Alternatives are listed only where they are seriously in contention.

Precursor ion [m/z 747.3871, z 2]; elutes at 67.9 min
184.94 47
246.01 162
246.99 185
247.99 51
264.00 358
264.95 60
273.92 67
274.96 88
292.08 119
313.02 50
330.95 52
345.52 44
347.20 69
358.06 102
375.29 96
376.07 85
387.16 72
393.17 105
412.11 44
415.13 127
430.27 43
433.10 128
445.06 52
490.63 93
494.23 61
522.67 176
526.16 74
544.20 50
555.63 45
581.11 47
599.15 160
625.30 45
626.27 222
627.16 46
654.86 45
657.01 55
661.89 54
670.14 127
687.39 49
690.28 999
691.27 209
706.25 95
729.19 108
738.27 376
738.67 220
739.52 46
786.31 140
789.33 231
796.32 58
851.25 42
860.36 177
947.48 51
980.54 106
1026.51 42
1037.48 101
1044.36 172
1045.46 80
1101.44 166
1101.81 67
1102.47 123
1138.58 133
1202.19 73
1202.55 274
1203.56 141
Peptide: QYTGPSAVPVM[Oxidation]TVK 99%
Formula: C66H108N16O21S
Explained intensity: 56%
Organism: Cupriavidus necator
Measured neutral mass: 1492.760 Da
Specificity: one end was not made by the enzyme
Order not fixed by the main ion series: Q1-Y2, P9-V10, V13-K14
Marked peaks: y(2) at 246.01, y(3) at 347.20, y(4) at 494.23, y(6) at 690.28, y(7) at 789.33, y(8) at 860.36, y(9) at 947.48, y(10) at 1044.36, y(10)(2+) at 522.67, y(11) at 1101.44, y(12) at 1202.55, b(2) at 292.08, b(3) at 393.17, y(10)-18 at 1026.51, b(2)-18 at 273.92, b(2)-17 at 274.96, b(4)-17 at 433.10, b(8)-18 at 786.31, a(2) at 264.00, parent-18(2+) at 738.27, y(6) 13C at 691.27, y(10) 13C at 1045.46, y(12) 13C at 1203.56

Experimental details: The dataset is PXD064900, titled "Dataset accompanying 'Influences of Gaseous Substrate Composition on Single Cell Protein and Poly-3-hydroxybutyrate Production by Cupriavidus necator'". This sample is of Cupriavidus necator H16 origin. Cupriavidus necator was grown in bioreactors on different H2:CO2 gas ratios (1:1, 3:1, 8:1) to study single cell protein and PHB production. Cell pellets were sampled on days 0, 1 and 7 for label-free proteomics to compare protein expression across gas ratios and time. Experimental condition: strain: H16 (ATCC 17699); material: cell pellet; medium: defined minimal medium DSM 55 modified. The peptides come from proteins digested with trypsin. Instrument = Orbitrap Fusion Lumos. Low-resolution MS/MS; allow 0.5 m/z on fragment masses.